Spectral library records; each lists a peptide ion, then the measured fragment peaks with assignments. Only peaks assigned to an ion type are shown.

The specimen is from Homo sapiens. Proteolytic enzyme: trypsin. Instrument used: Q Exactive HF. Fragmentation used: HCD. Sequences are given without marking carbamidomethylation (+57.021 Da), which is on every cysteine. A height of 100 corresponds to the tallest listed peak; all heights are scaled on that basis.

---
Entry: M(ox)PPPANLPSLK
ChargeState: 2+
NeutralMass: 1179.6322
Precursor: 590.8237
peaks:
- mz: 120.0480
  intensity: 9
  ion: "a_1"
- mz: 129.1023
  intensity: 17
  ion: "y_1-H2O"
- mz: 130.0867
  intensity: 9
  ion: "y_1-NH3"
- mz: 147.1129
  intensity: 18
  ion: "y_1"
- mz: 181.0973
  intensity: 36
  ion: "b_2-CH4SO"
- mz: 217.1004
  intensity: 41
  ion: "a_2"
- mz: 245.0953
  intensity: 13
  ion: "b_2"
- mz: 260.1960
  intensity: 5
  ion: "y_2"
- mz: 278.1480
  intensity: 6
  ion: "b_3-CH4SO"
- mz: 342.1470
  intensity: 7
  ion: "b_3"
- mz: 420.2526
  intensity: 24
  ion: "y_8 2+"
- mz: 444.2816
  intensity: 24
  ion: "y_4"
- mz: 468.7800
  intensity: 100
  ion: "y_9 2+"
- mz: 493.2750
  intensity: 12
  ion: "int PPANL"
- mz: 517.3055
  intensity: 18
  ion: "y_10 2+"
- mz: 558.8238
  intensity: 29
  ion: "prec-CH4SO 2+"
- mz: 742.4428
  intensity: 7
  ion: "y_7"
- mz: 839.4987
  intensity: 37
  ion: "y_8"
- mz: 936.5515
  intensity: 60
  ion: "y_9"
Confidence: confident, 99%

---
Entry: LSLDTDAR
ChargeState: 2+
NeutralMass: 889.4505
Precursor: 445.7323
peaks:
- mz: 158.0926
  intensity: 13
  ion: "y_1-NH3"
- mz: 173.1286
  intensity: 37
  ion: "a_2"
- mz: 175.1190
  intensity: 100
  ion: "y_1"
- mz: 201.1233
  intensity: 27
  ion: "b_2"
- mz: 246.1559
  intensity: 47
  ion: "y_2"
- mz: 462.2299
  intensity: 24
  ion: "y_4"
- mz: 577.2572
  intensity: 33
  ion: "y_5"
- mz: 690.3420
  intensity: 31
  ion: "y_6"
- mz: 777.3733
  intensity: 39
  ion: "y_7"
Confidence: confident, 99%

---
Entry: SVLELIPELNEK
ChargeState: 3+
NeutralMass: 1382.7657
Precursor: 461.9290
peaks:
- mz: 129.1023
  intensity: 17
  ion: "y_1-H2O"
- mz: 147.1127
  intensity: 13
  ion: "y_1"
- mz: 159.1129
  intensity: 60
  ion: "a_2"
- mz: 187.1078
  intensity: 36
  ion: "b_2"
- mz: 199.1079
  intensity: 21
  ion: "int PE-CO"
- mz: 215.1390
  intensity: 18
  ion: "int LE-CO"
- mz: 227.1026
  intensity: 34
  ion: "int PE"
- mz: 227.1750
  intensity: 8
  ion: "int LI"
- mz: 243.1339
  intensity: 82
  ion: "int LE"
- mz: 276.1553
  intensity: 9
  ion: "y_2"
- mz: 282.1810
  intensity: 18
  ion: "b_3-H2O"
- mz: 300.1918
  intensity: 34
  ion: "b_3"
- mz: 340.1880
  intensity: 13
  ion: "int IPE"
- mz: 356.2197
  intensity: 33
  ion: "int LEL"
- mz: 365.1918
  intensity: 100
  ion: "y_6 2+"
- mz: 373.1714
  intensity: 9
  ion: "y_3-NH3"
- mz: 390.1977
  intensity: 23
  ion: "y_3"
- mz: 401.2392
  intensity: 10
  ion: "a_4"
- mz: 411.2233
  intensity: 36
  ion: "b_4-H2O"
- mz: 429.2342
  intensity: 54
  ion: "b_4"
- mz: 454.2295
  intensity: 12
  ion: "int PELN"
- mz: 503.2825
  intensity: 39
  ion: "y_4"
- mz: 524.3083
  intensity: 11
  ion: "b_5-H2O"
- mz: 542.3195
  intensity: 11
  ion: "b_5"
- mz: 583.2744
  intensity: 14
  ion: "int PELNE"
- mz: 614.3143
  intensity: 8
  ion: "y_5-H2O"
- mz: 632.3250
  intensity: 32
  ion: "y_5"
- mz: 712.3509
  intensity: 7
  ion: "y_6-NH3"
- mz: 729.3776
  intensity: 100
  ion: "y_6"
Confidence: confident, 99%

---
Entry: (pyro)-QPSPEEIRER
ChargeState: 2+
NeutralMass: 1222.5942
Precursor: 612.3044
peaks:
- mz: 101.0712
  intensity: 11
  ion: "imm(Q)"
- mz: 112.0870
  intensity: 17
  ion: "imm(R-NH3)"
- mz: 175.1191
  intensity: 100
  ion: "y_1"
- mz: 181.0970
  intensity: 14
  ion: "a_2"
- mz: 185.0916
  intensity: 13
  ion: "int PS"
- mz: 215.1388
  intensity: 42
  ion: "int EI-CO"
- mz: 227.1022
  intensity: 18
  ion: "int PE"
- mz: 243.1337
  intensity: 12
  ion: "int EI"
- mz: 304.1612
  intensity: 19
  ion: "y_2"
- mz: 351.6985
  intensity: 53
  ion: "y_5 2+"
- mz: 356.1442
  intensity: 16
  ion: "int PEE"
- mz: 443.2351
  intensity: 27
  ion: "y_3-NH3"
- mz: 456.2330
  intensity: 59
  ion: "y_7-NH3 2+"
- mz: 464.7448
  intensity: 21
  ion: "y_7 2+"
- mz: 508.2632
  intensity: 15
  ion: "y_8 2+"
- mz: 522.2175
  intensity: 14
  ion: "b_5"
- mz: 556.3202
  intensity: 29
  ion: "y_4-NH3"
- mz: 573.3472
  intensity: 16
  ion: "y_4"
- mz: 603.3033
  intensity: 29
  ion: "prec-H2O 2+"
- mz: 685.3623
  intensity: 26
  ion: "y_5-NH3"
- mz: 814.4036
  intensity: 15
  ion: "y_6-NH3"
- mz: 920.4448
  intensity: 11
  ion: "b_8"
- mz: 1049.4923
  intensity: 26
  ion: "b_9"
Confidence: confident, 99%

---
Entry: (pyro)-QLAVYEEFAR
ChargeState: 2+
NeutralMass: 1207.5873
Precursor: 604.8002
peaks:
- mz: 120.0810
  intensity: 19
  ion: "imm(F)"
- mz: 136.0758
  intensity: 17
  ion: "imm(Y)"
- mz: 175.1193
  intensity: 19
  ion: "y_1"
- mz: 197.1289
  intensity: 4
  ion: "a_2"
- mz: 246.1555
  intensity: 5
  ion: "y_2"
- mz: 265.1190
  intensity: 4
  ion: "int YE-CO"
- mz: 268.1659
  intensity: 11
  ion: "a_3"
- mz: 293.1128
  intensity: 6
  ion: "int YE"
- mz: 296.1604
  intensity: 21
  ion: "b_3"
- mz: 367.2339
  intensity: 28
  ion: "a_4"
- mz: 376.1957
  intensity: 4
  ion: "y_3-NH3"
- mz: 393.2253
  intensity: 14
  ion: "y_3"
- mz: 395.2302
  intensity: 13
  ion: "b_4"
- mz: 422.1593
  intensity: 5
  ion: "int YEE"
- mz: 522.2667
  intensity: 24
  ion: "y_4"
- mz: 651.3101
  intensity: 33
  ion: "y_5"
- mz: 814.3734
  intensity: 100
  ion: "y_6"
- mz: 913.4413
  intensity: 7
  ion: "y_7"
Confidence: confident, 99%